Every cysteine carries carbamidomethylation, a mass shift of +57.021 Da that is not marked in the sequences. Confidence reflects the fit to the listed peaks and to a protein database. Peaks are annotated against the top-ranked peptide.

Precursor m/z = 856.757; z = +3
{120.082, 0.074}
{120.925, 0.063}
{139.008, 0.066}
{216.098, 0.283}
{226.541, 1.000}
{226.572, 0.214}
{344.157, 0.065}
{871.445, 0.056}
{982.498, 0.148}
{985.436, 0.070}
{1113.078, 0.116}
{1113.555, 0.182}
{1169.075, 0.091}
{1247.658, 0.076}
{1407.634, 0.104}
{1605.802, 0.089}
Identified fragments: 982.50 is y8; 871.45 is y14^2; 1113.08 is y19^2; 216.10 is b2; 344.16 is b3; 120.08 is F immonium
ID: SQQPLSDAHFQSFIYQTLCGLK (possible, 60%)
Observed mass: 2567.249 Da

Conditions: Taxon: Fomitopsis pinicola. Digestion was done with trypsin. Instrument for these spectra: Orbitrap Exploris 480.